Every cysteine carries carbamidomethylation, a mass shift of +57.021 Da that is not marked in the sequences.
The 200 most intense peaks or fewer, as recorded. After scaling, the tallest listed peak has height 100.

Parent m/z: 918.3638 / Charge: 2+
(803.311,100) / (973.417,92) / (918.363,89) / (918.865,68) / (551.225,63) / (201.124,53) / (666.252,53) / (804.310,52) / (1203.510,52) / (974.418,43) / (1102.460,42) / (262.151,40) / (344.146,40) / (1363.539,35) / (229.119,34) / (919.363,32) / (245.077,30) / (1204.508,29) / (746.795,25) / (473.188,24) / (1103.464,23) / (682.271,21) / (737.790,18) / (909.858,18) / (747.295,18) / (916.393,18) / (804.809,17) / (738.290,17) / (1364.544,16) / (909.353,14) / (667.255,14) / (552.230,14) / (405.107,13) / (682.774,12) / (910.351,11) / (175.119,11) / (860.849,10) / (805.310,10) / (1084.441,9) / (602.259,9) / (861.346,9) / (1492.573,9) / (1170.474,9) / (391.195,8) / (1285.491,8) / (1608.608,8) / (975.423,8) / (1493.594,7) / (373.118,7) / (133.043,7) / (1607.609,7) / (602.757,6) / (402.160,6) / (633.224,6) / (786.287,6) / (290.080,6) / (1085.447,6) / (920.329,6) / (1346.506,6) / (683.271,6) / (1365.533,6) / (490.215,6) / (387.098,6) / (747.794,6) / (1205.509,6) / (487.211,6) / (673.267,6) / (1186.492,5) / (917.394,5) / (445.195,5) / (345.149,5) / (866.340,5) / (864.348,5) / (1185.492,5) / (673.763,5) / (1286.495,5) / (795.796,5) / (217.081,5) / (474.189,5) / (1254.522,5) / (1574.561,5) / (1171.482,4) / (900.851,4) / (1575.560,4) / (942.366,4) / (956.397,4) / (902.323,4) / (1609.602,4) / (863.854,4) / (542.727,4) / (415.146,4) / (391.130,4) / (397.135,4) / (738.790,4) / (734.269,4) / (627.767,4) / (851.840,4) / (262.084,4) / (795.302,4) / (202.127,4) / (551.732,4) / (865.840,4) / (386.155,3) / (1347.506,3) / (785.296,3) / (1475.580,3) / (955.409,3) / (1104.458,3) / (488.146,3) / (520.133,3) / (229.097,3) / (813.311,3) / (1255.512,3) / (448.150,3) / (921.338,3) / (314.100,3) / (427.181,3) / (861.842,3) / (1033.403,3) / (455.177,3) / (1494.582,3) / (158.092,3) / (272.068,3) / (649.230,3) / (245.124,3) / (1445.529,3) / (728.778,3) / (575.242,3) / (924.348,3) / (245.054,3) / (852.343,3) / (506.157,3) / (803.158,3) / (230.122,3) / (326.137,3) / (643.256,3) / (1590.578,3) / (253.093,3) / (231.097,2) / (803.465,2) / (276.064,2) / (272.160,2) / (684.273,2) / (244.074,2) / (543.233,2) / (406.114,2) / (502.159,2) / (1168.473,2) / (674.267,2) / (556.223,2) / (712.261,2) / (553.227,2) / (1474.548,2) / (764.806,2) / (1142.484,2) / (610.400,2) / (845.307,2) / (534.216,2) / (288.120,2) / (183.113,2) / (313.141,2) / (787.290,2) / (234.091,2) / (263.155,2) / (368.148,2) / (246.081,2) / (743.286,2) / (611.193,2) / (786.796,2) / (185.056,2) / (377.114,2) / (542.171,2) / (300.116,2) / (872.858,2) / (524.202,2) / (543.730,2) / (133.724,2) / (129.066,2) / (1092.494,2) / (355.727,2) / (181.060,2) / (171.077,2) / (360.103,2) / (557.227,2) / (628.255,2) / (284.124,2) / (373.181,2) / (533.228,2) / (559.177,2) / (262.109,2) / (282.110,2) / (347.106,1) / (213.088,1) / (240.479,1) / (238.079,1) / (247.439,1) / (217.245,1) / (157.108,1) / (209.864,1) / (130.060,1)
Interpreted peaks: 175.119: y1+; 262.151: y2+; 391.195: y3+; 551.225: y4+; 666.252: y5+; 803.311: y6+; 916.393: y7+; 973.417: y8+; 487.211: y8++; 1102.460: y9+; 1203.510: y10+; 602.259: y10++; 1363.539: y11+; 682.271: y11++; 1492.573: y12+; 746.795: y12++; 1607.609: y13+; 860.849: y14++; 229.119: b2+; 344.146: b3+; 473.188: b4+; 633.224: b5+; 734.269: b6+; 920.329: b8+; 1170.474: b10+; 1285.491: b11+; 643.256: b11++; 1445.529: b12+; 1574.561: b13+; 157.108: y1-H2O+; 158.092: y1-NH3+; 245.124: y2-NH3+; 373.181: y3-H2O+; 649.230: y5-NH3+; 785.296: y6-H2O+; 786.287: y6-NH3+; 955.409: y8-H2O+; 956.397: y8-NH3+; 1084.441: y9-H2O+; 542.727: y9-H2O++; 1185.492: y10-H2O+; 1186.492: y10-NH3+; 1346.506: y11-NH3+; 673.267: y11-H2O++; 737.790: y12-H2O++; 1590.578: y13-NH3+; 795.302: y13-H2O++; 795.796: y13-NH3++; 851.840: y14-H2O++; 326.137: b3-H2O+; 455.177: b4-H2O+; 845.307: b7-H2O+; 902.323: b8-H2O+; 201.124: a2+; 445.195: a4+; 1142.484: a10+; 909.353: prec-H2O++; 909.858: prec-NH3++; 918.363: prec++; 213.088: internal TE-H2O; 217.081: internal ES; 231.097: internal TE; 234.091: internal CT-CO; 244.074: internal CT-H2O; 245.077: internal DE; 253.093: internal HD; 262.084: internal CT; 272.068: internal EC-H2O; 276.064: internal DC; 288.120: internal TEG; 290.080: internal EC; 373.118: internal ECT-H2O; 377.114: internal CES; 387.098: internal DEC-H2O; 391.130: internal ECT; 405.107: internal DEC; 448.150: internal CTEG; 506.157: internal DECT; 133.043: C(cam) immonium; 202.127: a2+ isotope; 230.122: b2+ isotope; 246.081: internal DE isotope; 263.155: y2+ isotope; 345.149: b3+ isotope; 406.114: internal DEC isotope; 474.189: b4+ isotope; 543.233: y9-H2O++ isotope; 543.730: y9-H2O++ 2nd isotope; 552.230: y4+ isotope; 602.757: y10++ isotope; 667.255: y5+ isotope; 673.763: y11-H2O++ isotope; 674.267: y11-H2O++ 2nd isotope; 682.774: y11++ isotope; 683.271: y11++ 2nd isotope; 738.290: y12-H2O++ isotope; 738.790: y12-H2O++ 2nd isotope; 747.295: y12++ isotope; 747.794: y12++ 2nd isotope; 787.290: y6-NH3+ isotope; 804.310: y6+ isotope; 805.310: y6+ 2nd isotope; 852.343: y14-H2O++ isotope; 861.346: y14++ isotope; 861.842: y14++ 2nd isotope; 917.394: y7+ isotope; 918.865: prec++ isotope; 919.363: prec++ 2nd isotope; 921.338: b8+ isotope; 974.418: y8+ isotope; 975.423: y8+ 2nd isotope; 1085.447: y9-H2O+ isotope; 1103.464: y9+ isotope; 1104.458: y9+ 2nd isotope; 1171.482: b10+ isotope; 1204.508: y10+ isotope; 1205.509: y10+ 2nd isotope; 1286.495: b11+ isotope; 1347.506: y11-NH3+ isotope; 1364.544: y11+ isotope; 1575.560: b13+ isotope; 1608.608: y13+ isotope; 1609.602: y13+ 2nd isotope
Peptide: DLDECTEGLHDCESR
Assignment confidence: 99%
Elemental formula: C70H110N22O32S2 | Calculated mass: 1834.7098 Da | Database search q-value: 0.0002 | Observed mass: 1834.713 Da | Order not shown by the fragments: none

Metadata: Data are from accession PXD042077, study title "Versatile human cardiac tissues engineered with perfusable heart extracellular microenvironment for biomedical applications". The analysed material came from Sus scrofa domesticus. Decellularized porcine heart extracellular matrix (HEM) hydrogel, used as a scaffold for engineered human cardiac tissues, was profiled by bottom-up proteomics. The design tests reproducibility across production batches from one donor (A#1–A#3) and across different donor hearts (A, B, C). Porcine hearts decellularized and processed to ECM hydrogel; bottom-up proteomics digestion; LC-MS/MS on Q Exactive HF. Sample details: material: decellularized heart extracellular matrix hydrogel. Digestion enzyme: trypsin. For these measurements the instrument was Q Exactive HF and fragmentation was done by HCD.